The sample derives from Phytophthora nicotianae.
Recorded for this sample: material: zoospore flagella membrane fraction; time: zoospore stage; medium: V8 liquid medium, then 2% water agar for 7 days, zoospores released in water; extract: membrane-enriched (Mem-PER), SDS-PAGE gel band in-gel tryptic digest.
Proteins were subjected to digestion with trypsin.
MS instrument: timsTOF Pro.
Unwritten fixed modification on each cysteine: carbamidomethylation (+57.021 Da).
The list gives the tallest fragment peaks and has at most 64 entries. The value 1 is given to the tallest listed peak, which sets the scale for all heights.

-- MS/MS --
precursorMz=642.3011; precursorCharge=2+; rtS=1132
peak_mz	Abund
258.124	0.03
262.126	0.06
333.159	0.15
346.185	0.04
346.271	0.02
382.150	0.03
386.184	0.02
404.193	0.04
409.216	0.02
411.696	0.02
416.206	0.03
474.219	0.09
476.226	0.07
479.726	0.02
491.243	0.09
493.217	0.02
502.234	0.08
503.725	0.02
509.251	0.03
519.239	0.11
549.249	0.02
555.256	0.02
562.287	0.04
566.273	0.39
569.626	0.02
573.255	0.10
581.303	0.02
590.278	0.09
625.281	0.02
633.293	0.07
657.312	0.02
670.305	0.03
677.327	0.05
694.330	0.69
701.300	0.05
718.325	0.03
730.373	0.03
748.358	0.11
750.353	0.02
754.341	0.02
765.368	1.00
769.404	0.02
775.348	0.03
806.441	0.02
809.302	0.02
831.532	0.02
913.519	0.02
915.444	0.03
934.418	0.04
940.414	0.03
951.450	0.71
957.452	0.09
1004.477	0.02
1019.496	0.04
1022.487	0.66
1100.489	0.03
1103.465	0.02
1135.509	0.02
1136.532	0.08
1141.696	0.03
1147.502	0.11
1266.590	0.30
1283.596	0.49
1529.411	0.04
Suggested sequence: FNAWAQGYGNR, 99%
Elemental formula: C58H78N18O16; Calculated monoisotopic mass: 1282.5843 Da; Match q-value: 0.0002; Source protein: Uncharacterized protein (AM587_10014839, W2NY22); Location: 55-65; Protein's organism: Phytophthora nicotianae; Neutral mass: 1282.588 Da; Order taken from the database: G9-R11
Peak identities: 346.185 = y3, 509.251 = y4, 566.273 = y5, 694.330 = y6, 765.368 = y7, 951.450 = y8, 476.226 = y8++, 1022.487 = y9, 1136.532 = y10, 333.159 = b3, 519.239 = b4, 590.278 = b5, 775.348 = b7, 491.243 = y4-H2O, 549.249 = y5-NH3, 934.418 = y8-NH3, 573.255 = b5-NH3, 701.300 = b6-NH3, 633.293 = parent-H2O++, 1283.596 = parent, 258.124 = int(AW), 386.184 = int(WAQ)